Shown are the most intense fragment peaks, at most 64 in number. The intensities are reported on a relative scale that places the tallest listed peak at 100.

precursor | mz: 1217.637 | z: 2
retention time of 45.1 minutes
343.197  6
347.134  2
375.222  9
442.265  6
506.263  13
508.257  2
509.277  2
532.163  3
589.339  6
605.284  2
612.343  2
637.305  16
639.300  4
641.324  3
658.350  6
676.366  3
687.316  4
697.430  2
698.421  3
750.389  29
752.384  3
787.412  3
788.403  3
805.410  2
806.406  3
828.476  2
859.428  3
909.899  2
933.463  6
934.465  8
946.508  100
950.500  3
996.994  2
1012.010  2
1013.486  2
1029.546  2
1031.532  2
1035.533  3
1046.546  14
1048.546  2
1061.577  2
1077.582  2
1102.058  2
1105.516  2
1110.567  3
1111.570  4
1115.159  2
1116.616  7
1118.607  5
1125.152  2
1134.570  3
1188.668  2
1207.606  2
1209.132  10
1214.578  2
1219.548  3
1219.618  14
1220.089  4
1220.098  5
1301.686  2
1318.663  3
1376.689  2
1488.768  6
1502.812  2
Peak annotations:
m/z 375.222: y3 +DIK
m/z 506.263: y4 +M
m/z 637.305: y5 +M
m/z 750.389: y6 +L
m/z 946.508: y8 +PV
m/z 1116.616: y10 +GI
m/z 1301.686: y12 +NA
m/z 996.994: y18(2+)
m/z 1110.567: y20(2+) +QV
m/z 343.197: b3 +TIQ
m/z 442.265: b4 +V
m/z 589.339: b5 +F
m/z 676.366: b6 +S
m/z 805.410: b7 +E
m/z 933.463: b8 +Q
m/z 1046.546: b9 +L
m/z 1318.663: b12 +SNA
m/z 1488.768: b14 +GI
m/z 1102.058: y20-NH3(2+)
m/z 658.350: b6-H2O
m/z 1209.132: prec-NH3(2+)
m/z 687.316: internal-PVLMMD
Candidate: TIQVFSEQLSNAGIPVLMMDIK (0.99)
Elemental formula: C108H180N26O33S2 | Calculated monoisotopic mass: 2433.2648 Da | Backbone bonds with an ion: 15 of 21 | Residues whose order the peaks leave open: T1-I2, N11-A12, G13-I14, P15-V16, D20-K22

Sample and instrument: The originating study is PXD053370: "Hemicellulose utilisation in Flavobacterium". In terms of species, the sample is from Flavobacterium sp. F52. The sample: material: whole cells; medium: minimal A medium with glucose. Cleaved with trypsin. The mass spectrometer used for acquisition was Orbitrap Fusion.